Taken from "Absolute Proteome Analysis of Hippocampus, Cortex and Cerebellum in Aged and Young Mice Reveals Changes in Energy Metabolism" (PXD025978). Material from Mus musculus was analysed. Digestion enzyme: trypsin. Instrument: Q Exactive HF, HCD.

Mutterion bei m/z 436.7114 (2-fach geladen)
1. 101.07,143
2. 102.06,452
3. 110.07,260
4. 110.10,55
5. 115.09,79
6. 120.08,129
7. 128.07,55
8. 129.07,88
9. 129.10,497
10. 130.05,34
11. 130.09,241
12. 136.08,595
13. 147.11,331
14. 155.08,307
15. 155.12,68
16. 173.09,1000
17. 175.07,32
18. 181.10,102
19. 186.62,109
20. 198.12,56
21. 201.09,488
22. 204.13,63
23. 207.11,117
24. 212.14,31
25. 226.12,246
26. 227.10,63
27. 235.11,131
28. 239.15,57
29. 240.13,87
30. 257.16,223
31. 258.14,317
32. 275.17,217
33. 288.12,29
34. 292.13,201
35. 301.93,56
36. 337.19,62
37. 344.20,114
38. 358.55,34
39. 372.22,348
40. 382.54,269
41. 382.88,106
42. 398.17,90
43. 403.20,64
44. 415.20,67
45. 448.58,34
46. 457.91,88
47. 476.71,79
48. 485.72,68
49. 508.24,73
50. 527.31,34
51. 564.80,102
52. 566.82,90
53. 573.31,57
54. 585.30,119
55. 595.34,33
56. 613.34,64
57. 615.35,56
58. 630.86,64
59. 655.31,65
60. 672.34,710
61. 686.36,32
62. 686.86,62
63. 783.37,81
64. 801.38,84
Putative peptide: AESFYQK
Confidence: near certain
Not ruled out: none
Modifications: none | Elemental formula: C40H57N9O13 | Cleavages seen: 5 of 6 | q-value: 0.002 | Source protein: Microtubule-associated protein 1A (Map1a, Q9QYR6) | Protein positions: 676-682 | Taxon: Mus musculus | Observed mass: 871.408 Da
Ions assigned: immonium Q 101.07 | immonium E 102.06 | immonium F 120.08 | y1-H2O 129.10 | y1-NH3 130.09 | immonium Y 136.08 | y1 147.11 | a2 173.09 | b2 201.09 | SF-CO internal 207.11 | SF internal 235.11 | y2-H2O 257.16 | y2-NH3 258.14 | y2 275.17 | b3 288.12 | YQ internal 292.13 | SFY internal 398.17 | y4 585.30 | y5-NH3 655.31 | y5 672.34 | y6-H2O 783.37 | y6 801.38